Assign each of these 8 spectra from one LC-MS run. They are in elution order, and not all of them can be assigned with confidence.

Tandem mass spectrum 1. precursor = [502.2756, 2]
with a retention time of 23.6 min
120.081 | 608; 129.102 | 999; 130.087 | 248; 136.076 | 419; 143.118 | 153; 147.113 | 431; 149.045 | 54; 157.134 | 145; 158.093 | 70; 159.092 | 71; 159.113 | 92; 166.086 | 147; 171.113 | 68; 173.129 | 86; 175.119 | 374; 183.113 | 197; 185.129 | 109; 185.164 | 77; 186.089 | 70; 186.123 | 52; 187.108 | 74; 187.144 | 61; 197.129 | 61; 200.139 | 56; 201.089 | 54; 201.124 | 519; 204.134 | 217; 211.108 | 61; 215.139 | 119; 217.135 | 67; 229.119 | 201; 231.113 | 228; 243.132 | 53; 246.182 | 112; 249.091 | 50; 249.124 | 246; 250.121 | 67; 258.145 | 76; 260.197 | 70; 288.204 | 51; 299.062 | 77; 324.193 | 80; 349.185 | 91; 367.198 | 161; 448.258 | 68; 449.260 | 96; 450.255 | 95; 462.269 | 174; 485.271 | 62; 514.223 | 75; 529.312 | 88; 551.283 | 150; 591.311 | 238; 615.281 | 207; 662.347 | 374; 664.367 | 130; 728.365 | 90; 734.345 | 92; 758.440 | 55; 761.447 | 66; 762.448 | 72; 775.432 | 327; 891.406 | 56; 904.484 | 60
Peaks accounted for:
ion	m/z
y1 +R	175.119
y3 +SS	349.185
y4 +L	462.269
y5 +E	591.311
y6 +A	662.347
y7 +L	775.432
b2 +EV	229.119
y1-NH3	158.093
b2-H2O	211.108
b3-H2O	324.193
a2	201.124
Proposed sequence: EVLAELSSR (confidence 0.95)

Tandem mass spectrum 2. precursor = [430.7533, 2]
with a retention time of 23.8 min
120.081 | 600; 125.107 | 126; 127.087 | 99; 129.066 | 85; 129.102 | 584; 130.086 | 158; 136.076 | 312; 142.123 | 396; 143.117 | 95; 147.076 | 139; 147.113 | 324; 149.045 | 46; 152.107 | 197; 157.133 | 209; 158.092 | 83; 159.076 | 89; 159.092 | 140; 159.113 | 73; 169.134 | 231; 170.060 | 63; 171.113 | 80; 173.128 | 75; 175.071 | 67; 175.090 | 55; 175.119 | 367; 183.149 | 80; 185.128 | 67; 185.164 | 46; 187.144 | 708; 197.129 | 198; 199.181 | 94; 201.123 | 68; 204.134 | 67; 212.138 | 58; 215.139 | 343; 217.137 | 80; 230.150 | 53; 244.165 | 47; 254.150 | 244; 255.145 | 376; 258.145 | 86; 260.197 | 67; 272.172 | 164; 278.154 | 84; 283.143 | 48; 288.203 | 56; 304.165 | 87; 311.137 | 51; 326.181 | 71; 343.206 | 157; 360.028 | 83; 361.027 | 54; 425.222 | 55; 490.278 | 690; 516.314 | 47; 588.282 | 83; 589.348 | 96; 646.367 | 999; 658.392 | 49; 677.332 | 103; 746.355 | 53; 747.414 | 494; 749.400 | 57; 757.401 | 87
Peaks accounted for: none
Proposed sequence: unassigned

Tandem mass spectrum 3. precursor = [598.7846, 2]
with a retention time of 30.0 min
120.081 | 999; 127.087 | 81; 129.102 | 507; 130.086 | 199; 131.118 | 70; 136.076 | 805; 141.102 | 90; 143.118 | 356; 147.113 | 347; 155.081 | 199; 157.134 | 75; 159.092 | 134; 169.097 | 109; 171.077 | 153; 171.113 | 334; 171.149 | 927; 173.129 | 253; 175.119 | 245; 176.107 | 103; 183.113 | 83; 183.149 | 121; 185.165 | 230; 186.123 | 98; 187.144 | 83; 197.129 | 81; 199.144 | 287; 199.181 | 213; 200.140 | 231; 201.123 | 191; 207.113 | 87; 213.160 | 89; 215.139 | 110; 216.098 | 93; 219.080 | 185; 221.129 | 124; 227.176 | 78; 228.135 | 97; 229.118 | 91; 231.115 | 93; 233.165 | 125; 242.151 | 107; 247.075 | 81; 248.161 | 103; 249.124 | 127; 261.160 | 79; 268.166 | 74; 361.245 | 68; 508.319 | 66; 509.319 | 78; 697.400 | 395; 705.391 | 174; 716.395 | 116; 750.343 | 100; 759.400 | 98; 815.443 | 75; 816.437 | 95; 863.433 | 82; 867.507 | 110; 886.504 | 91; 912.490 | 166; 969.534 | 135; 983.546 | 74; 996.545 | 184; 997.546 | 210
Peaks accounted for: none
Proposed sequence: no reliable match

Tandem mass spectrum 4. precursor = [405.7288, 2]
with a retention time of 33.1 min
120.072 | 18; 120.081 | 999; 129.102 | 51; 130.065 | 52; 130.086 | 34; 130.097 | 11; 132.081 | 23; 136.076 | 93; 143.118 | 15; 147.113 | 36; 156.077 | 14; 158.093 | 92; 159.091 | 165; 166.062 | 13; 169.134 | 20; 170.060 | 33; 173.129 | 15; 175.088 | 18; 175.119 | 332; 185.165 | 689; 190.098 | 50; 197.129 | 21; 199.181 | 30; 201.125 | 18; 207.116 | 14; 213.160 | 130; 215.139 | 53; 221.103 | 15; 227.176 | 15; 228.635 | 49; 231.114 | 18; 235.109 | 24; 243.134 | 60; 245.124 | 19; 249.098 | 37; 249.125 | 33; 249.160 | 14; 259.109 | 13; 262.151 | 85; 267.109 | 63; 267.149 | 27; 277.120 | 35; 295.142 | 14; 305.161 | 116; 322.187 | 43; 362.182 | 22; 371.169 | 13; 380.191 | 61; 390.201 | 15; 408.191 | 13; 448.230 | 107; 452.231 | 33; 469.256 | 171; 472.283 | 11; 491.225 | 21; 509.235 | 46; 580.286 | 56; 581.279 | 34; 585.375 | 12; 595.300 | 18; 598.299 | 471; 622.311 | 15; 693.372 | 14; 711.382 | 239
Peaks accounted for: none
Proposed sequence: unassigned

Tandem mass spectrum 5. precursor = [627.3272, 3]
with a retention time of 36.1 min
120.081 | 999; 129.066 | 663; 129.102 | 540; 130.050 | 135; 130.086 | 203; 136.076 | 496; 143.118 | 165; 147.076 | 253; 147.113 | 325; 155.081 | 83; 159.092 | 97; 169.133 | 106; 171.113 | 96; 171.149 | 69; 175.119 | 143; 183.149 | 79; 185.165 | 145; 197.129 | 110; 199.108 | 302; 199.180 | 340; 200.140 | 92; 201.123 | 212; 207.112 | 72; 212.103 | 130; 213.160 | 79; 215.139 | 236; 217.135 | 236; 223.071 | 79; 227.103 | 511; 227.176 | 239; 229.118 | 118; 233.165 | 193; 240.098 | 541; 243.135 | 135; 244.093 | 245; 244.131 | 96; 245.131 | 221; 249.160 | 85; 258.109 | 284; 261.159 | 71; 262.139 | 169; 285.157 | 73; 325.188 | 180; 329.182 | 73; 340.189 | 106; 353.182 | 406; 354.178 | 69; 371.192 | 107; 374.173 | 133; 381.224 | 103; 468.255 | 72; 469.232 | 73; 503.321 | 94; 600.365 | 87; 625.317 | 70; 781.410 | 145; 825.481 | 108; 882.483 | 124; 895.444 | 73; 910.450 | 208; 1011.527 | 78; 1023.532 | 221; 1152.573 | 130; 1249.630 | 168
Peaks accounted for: none
Proposed sequence: not identified

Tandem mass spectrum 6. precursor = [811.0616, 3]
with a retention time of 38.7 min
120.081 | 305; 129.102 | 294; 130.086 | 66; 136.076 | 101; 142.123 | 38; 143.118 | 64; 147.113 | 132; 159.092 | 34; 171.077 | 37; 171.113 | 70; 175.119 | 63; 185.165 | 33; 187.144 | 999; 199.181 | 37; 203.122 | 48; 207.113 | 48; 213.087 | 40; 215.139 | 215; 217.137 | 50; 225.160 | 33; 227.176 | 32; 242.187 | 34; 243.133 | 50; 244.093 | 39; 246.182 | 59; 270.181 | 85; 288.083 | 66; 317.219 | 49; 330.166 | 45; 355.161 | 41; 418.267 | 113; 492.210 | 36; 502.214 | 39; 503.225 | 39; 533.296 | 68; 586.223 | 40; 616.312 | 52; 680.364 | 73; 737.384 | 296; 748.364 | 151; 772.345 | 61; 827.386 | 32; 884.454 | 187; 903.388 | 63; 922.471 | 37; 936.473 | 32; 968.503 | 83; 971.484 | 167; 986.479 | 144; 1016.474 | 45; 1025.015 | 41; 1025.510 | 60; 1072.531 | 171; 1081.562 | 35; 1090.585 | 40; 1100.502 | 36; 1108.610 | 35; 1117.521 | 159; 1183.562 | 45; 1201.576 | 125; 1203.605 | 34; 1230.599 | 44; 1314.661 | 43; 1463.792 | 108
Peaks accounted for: none
Proposed sequence: unknown

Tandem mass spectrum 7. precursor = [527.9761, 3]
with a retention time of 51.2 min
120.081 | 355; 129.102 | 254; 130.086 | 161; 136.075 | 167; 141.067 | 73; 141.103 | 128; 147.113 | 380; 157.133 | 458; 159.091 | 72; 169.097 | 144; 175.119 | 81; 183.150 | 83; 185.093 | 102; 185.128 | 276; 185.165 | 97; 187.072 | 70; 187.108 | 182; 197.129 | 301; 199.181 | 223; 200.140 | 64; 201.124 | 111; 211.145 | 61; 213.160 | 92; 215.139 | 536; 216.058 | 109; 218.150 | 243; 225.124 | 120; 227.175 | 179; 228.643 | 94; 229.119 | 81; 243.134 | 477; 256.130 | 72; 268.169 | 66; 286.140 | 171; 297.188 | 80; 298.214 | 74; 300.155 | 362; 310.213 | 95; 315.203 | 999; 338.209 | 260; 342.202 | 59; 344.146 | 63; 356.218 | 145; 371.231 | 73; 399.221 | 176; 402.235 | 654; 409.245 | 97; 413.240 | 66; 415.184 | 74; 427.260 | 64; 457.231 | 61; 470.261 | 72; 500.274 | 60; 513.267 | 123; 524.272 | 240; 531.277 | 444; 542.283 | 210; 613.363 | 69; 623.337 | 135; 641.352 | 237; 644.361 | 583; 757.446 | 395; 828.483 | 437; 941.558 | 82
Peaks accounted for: none
Proposed sequence: not identified

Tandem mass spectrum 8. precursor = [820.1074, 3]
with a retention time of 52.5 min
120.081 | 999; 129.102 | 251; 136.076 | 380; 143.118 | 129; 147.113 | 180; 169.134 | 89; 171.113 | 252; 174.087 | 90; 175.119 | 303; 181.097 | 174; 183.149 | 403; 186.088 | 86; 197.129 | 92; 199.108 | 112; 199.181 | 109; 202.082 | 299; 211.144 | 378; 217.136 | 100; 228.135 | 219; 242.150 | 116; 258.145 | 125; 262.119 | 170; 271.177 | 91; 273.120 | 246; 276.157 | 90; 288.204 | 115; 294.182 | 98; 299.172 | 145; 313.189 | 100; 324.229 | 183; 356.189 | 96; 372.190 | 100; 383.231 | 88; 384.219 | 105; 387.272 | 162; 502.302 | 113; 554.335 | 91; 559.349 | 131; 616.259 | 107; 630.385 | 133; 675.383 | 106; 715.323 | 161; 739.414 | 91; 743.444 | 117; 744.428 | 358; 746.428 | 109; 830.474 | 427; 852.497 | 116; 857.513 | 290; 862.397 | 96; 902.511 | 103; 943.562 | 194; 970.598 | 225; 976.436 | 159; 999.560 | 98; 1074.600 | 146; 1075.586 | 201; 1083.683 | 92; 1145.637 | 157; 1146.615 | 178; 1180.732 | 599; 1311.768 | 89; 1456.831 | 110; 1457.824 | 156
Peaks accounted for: none
Proposed sequence: no peptide assigned

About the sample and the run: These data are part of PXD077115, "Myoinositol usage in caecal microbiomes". The origin of the sample is Gallus gallus. The study asks how gut bacteria of laying hens use myo-inositol, using anaerobic enrichment cultures from ileal and caecal digesta of three hens grown in minimal medium without myo-inositol, with unlabelled myo-inositol or with 13C-labelled myo-inositol. Cultures were sampled over a 36 h time course for metaproteomics with protein stable-isotope probing and 13C-NMR metabolomics. Culture cell pellets washed in PBS, lysed in SDS buffer, SDS-PAGE with in-gel trypsin digestion, C18 stage-tip cleanup; label-free LC-MS/MS on Orbitrap; protein-SIP analysis with Sipros4. Conditions of this sample: material: enrichment culture cell pellet from caecal digesta; treatment: 13C-labelled myo-inositol, 1 mM; dose: 1 mM; time: 8 hour incubation; medium: anaerobic minimal medium, 39 °C. Protease: trypsin. The spectra come from Q Exactive HF, and fragmentation was by HCD.